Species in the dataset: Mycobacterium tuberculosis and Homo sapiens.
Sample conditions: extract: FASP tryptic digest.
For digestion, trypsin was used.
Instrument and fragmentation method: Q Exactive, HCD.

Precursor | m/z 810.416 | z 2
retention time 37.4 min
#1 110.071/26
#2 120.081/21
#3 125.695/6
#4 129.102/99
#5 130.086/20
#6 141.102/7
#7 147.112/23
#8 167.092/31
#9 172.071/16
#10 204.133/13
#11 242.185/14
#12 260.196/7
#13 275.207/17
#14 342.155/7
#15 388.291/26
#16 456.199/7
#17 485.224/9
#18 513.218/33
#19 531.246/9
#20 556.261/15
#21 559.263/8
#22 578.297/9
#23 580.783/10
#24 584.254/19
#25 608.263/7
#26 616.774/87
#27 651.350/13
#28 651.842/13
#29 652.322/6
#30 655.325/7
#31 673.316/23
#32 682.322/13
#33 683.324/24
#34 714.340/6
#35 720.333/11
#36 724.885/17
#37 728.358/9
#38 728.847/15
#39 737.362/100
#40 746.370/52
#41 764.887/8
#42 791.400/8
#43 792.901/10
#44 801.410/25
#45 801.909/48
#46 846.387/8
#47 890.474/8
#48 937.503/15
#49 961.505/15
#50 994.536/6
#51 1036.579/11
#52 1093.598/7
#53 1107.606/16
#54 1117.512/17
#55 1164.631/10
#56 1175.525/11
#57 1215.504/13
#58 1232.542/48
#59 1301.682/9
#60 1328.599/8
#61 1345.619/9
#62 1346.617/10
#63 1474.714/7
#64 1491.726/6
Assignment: GNFH(cam)AVYRDDLKK - moderate
Ions assigned: 147.112 [y1]; 275.207 [y2]; 388.291 [y3]; 937.503 [y7]; 1036.579 [y8]; 1107.606 [y9]; 1301.682 [y10]; 651.350 [y10 2+]; 724.885 [y11 2+]; 172.071 [b2]; 513.218 [b4]; 584.254 [b5]; 683.324 [b6]; 846.387 [b7]; 1117.512 [b9]; 559.263 [b9 2+]; 1232.542 [b10]; 616.774 [b10 2+]; 1345.619 [b11]; 673.316 [b11 2+]; 737.362 [b12 2+]; 129.102 [y1-H2O]; 130.086 [y1-NH3]; 1215.504 [b10-NH3]; 608.263 [b10-NH3 2+]; 1328.599 [b11-NH3]; 728.358 [b12-H2O 2+]; 728.847 [b12-NH3 2+]; 485.224 [a4]; 556.261 [a5]; 655.325 [a6]; 801.410 [precursor-H2O 2+]; 801.909 [precursor-NH3 2+]; 242.185 [LK internal]; 342.155 [FH(cam) internal]; 456.199 [NFH(cam) internal]; 110.071 [H immonium]; 120.081 [F immonium]; 1346.617 [b11 M+1]